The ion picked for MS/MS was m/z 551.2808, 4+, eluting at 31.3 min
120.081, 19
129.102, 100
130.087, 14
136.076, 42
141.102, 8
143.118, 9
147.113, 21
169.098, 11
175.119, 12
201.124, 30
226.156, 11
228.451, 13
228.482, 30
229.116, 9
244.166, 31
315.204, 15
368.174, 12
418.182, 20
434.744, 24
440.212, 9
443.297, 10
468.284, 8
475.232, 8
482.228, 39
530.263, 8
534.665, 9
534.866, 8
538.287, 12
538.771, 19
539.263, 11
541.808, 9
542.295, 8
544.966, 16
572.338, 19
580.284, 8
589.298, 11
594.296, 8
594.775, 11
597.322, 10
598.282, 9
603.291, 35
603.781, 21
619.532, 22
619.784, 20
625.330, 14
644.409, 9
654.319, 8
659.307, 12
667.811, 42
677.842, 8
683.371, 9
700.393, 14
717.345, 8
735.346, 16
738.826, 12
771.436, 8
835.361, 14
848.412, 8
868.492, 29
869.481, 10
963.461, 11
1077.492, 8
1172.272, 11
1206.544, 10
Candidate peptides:
1) KPEDQHLDLEEPAQEKAPK | very high
Mods: none | Monoisotopic mass: 2201.0964 Da | Cleavages seen: 15 of 18 | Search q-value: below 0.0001 | Neutral mass: 2201.094 Da
Fragment matches:
m/z 129.102: y1-H2O
m/z 130.087: y1-NH3
m/z 147.113: y1
m/z 169.098: b3-H2O(2+)
m/z 201.124: internal LD-CO
m/z 226.156: b2
m/z 229.116: internal LD
m/z 244.166: y2
m/z 315.204: y3
m/z 368.174: b6(2+)
m/z 434.744: y8(2+)
m/z 443.297: y4
m/z 482.228: b8(2+)
m/z 530.263: b9-NH3(2+)
m/z 538.771: b9(2+)
m/z 572.338: y5
m/z 594.296: b10-H2O(2+)
m/z 594.775: b10-NH3(2+)
m/z 598.282: b5
m/z 603.291: b10(2+)
m/z 625.330: internal PAQEKA
m/z 659.307: b11-NH3(2+)
m/z 667.811: b11(2+)
m/z 677.842: y12(2+)
m/z 683.371: y6-NH3
m/z 700.393: y6
m/z 717.345: b6-H2O
m/z 735.346: b6
m/z 771.436: y7
m/z 848.412: b7
m/z 868.492: y8
m/z 963.461: b8

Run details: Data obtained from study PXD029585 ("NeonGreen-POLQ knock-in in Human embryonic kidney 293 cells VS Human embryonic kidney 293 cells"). Species: Homo sapiens. Sample details: strain: HEK-293T; material: nuclear extract; extract: mNeonGreen-Trap immunoprecipitation. Peptides were generated by digestion with trypsin. MS instrument: Orbitrap Exploris 480 | fragmentation: HCD.